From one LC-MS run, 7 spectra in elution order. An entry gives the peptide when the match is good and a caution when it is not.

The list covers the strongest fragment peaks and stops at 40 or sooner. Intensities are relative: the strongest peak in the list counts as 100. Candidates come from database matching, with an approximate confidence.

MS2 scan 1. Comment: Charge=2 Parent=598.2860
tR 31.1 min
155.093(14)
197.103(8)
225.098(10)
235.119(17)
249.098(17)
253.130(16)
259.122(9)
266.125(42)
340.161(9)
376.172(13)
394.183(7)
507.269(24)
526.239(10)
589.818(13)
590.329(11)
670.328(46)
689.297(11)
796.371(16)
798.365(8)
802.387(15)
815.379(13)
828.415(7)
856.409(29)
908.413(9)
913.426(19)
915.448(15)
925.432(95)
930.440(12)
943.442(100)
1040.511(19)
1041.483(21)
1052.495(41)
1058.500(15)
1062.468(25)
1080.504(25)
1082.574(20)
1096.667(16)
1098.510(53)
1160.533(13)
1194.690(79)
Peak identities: 253.130 = y2; 340.161 = y3; 526.239 = y4; 689.297 = y5; 802.387 = y6; 930.440 = y7; 1058.500 = y8; 266.125 = b2; 394.183 = b3; 507.269 = b4; 670.328 = b5; 856.409 = b6; 943.442 = b7; 1080.504 = b8; 235.119 = y2-H2O; 913.426 = y7-NH3; 1041.483 = y8-NH3; 249.098 = b2-NH3; 376.172 = b3-H2O; 925.432 = b7-H2O; 828.415 = a6; 915.448 = a7; 197.103 = int(SH-CO); 225.098 = int(SH)
Possible identities:
* HQQLYWSHP: 99%

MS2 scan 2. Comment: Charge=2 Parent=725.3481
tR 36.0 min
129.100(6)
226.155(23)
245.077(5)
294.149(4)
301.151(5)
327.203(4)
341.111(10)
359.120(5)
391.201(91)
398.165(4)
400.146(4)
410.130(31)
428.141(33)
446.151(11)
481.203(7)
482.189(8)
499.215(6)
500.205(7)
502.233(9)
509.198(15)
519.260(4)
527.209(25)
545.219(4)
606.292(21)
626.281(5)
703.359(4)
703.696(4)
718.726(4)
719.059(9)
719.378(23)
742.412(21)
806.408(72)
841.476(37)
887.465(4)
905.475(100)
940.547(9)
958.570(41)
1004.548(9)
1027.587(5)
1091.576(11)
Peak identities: 294.149 = y2; 391.201 = y3; 519.260 = y4; 606.292 = y5; 719.378 = y6; 806.408 = y7; 905.475 = y8; 1004.548 = y9; 1091.576 = y10; 245.077 = b2; 359.120 = b3; 446.151 = b4; 545.219 = b5; 327.203 = y3-CH4SO; 502.233 = y4-NH3; 742.412 = y7-CH4SO; 841.476 = y8-CH4SO; 887.465 = y8-H2O; 940.547 = y9-CH4SO; 341.111 = b3-H2O; 428.141 = b4-H2O; 527.209 = b5-H2O; 626.281 = b6-H2O; 226.155 = int(PK); 301.151 = int(NSV)
Possible identities:
* EDNSVVSLSQPKM[+15.9949]: 99%

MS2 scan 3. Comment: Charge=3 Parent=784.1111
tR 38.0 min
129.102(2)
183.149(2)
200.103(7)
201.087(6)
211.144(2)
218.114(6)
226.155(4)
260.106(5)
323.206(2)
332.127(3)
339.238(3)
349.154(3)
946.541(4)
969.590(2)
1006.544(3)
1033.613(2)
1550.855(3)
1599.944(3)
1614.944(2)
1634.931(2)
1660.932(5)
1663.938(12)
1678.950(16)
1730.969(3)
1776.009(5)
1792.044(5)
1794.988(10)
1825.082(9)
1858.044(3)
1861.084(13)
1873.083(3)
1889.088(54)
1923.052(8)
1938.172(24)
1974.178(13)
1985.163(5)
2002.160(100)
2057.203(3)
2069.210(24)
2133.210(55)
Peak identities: 218.114 = y2; 349.154 = y3; 1006.544 = y18++; 211.144 = b2; 339.238 = b3; 1678.950 = b15; 1776.009 = b16; 1889.088 = b17; 2002.160 = b18; 2133.210 = b19; 200.103 = y2-H2O; 201.087 = y2-NH3; 332.127 = y3-NH3; 1614.944 = b15-CH4SO; 1660.932 = b15-H2O; 1825.082 = b17-CH4SO; 1938.172 = b18-CH4SO; 2069.210 = b19-CH4SO; 183.149 = a2; 1861.084 = a17; 1974.178 = a18; 226.155 = int(PK); 260.106 = int(MQ); 323.206 = int(PKP)
Possible identities:
* LPKPPKPVSKMRM[+15.9949]ATPLLMQA: 45%
* LPKPPKPVSKM[+15.9949]RMATPLLMQA: 40%
The fragments leave the site open.

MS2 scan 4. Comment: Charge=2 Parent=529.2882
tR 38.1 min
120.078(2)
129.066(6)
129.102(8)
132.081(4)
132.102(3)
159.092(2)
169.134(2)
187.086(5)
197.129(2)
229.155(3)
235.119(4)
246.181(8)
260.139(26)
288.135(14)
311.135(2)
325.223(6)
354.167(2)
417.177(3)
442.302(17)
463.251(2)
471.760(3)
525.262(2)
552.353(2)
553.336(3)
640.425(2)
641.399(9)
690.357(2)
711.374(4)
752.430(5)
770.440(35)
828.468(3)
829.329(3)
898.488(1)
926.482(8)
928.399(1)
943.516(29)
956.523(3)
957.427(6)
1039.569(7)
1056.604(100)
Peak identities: 246.181 = y2; 442.302 = y4; 641.399 = y6; 770.440 = y7; 956.523 = y8; 288.135 = b2; 417.177 = b3; 229.155 = y2-NH3; 553.336 = y5-NH3; 752.430 = y7-H2O; 260.139 = a2; 325.223 = int(PVK); 159.092 = imm W
Possible identities:
* TWEAQPVKV: 99%

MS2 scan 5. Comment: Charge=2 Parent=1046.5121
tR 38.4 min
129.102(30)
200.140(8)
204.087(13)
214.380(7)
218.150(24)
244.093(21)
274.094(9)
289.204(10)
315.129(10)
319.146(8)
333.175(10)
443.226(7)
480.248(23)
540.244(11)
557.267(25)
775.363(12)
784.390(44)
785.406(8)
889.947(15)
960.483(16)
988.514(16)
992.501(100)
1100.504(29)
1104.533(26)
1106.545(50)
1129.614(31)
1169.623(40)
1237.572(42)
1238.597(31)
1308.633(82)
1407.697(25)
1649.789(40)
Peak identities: 218.150 = y2; 333.175 = y3; 480.248 = y4; 992.501 = y9; 1106.545 = y10; 1237.572 = y11; 1308.633 = y12; 1407.697 = y13; 1649.789 = y15; 960.483 = y18++; 244.093 = b3; 315.129 = b4; 443.226 = b5; 557.267 = b6; 784.390 = b8; 1100.504 = b11; 129.102 = y1-H2O; 200.140 = y2-H2O; 540.244 = b6-NH3
Possible identities:
* GDAAKNQVAMNPTNTVFDAK: 99%

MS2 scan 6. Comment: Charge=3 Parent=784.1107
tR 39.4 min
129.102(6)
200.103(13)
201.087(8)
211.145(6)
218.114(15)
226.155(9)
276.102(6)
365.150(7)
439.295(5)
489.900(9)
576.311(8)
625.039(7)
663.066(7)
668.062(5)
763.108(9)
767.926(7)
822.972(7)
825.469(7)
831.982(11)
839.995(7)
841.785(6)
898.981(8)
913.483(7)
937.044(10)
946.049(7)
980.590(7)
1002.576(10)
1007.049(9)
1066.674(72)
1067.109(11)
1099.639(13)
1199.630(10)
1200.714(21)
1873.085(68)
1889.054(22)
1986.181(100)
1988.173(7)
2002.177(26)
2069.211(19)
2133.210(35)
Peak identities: 218.114 = y2; 365.150 = y3; 211.145 = b2; 831.982 = b15++; 1873.085 = b17; 937.044 = b17++; 1986.181 = b18; 2133.210 = b19; 1067.109 = b19++; 200.103 = y2-H2O; 201.087 = y2-NH3; 822.972 = b15-H2O++; 2069.211 = b19-CH4SO; 226.155 = int(PK); 276.102 = int(M[+15.9949]Q)
Possible identities:
* LPKPPKPVSKMRMATPLLM[+15.9949]QA: 90%

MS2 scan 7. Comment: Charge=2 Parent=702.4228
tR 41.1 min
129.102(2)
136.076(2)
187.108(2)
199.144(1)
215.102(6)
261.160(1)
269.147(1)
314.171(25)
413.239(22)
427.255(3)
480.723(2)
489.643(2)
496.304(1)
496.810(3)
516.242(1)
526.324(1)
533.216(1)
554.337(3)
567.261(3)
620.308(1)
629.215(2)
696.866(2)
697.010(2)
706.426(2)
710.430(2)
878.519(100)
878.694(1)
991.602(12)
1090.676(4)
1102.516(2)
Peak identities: 554.337 = y5; 710.430 = y7; 878.519 = y9; 991.602 = y10; 496.304 = y10++; 1090.676 = y11; 215.102 = b2; 314.171 = b3; 413.239 = b4; 526.324 = b5; 187.108 = a2; 199.144 = int(VV)
Possible identities:
* DVVVIPAGVPRKPG: 90%

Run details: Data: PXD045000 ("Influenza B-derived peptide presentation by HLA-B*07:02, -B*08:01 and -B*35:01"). The sample originates from Homo sapiens. Sample details: strain: C1R.B*07:02; material: B-lymphoblastoid cells; genotype: transfected with HLA-B*07:02; treatment: uninfected; extract: HLA class I peptides immunopurified with W6/32 antibody; fraction: pool 5. The spectra come from peptides that were not subjected to protease digestion. Mass spectrometer used: Q Exactive.